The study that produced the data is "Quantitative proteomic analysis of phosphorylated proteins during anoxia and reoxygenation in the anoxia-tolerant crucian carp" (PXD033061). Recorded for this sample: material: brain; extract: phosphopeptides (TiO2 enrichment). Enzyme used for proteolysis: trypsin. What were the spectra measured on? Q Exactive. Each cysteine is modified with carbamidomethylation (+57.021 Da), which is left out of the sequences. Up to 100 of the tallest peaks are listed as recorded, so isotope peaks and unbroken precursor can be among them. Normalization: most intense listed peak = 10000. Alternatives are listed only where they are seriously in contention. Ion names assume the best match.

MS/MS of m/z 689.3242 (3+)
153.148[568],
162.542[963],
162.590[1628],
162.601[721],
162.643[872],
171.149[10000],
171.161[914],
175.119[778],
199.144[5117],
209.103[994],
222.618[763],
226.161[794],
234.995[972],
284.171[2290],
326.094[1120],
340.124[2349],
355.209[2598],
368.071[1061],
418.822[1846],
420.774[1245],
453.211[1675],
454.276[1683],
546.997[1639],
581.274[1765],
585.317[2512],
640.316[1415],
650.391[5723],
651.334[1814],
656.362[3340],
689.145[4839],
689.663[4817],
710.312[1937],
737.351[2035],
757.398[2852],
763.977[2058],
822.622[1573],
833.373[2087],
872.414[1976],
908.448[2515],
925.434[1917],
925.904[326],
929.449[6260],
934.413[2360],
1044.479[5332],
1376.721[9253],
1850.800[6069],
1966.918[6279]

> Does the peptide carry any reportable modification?
Yes, it is modified: deamidation on N10.

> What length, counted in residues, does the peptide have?
The peptide is 19 residues long.

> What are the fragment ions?
y2 +HK = 284.171 | y3 +A = 355.209 | y4 +V = 454.276 | y5 +M = 585.317 | y6 +A = 656.362 | y7 +T = 757.398 | y8 +D = 872.414 | y9 +G = 929.449 | y10 +N(+0.98) = 1044.479 | y15 2+ = 833.373 | y17 2+ +SD = 934.413 | y18 +V = 1966.918 | b2 +VV = 199.144 | b6 = 651.334 | b8 +QE = 908.448 | y17-NH3 = 1850.800 | y17-NH3 2+ = 925.904 | a2 = 171.149 | internal-AH = 209.103 | internal-SDH = 340.124 | internal-SDHL = 453.211

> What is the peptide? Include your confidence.
VVSDHLQENN(+0.98)GDTAMVAHK
Est. probability: 0.98

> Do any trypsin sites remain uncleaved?
There are none.

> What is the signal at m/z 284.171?
Assignment for m/z 284.171: y2, i.e. the last 2 residues (HK), charge 1+.

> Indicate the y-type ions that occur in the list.
y2, y3, y4, y5, y6, y7, y8, y9, y10, y15, y17 and y18.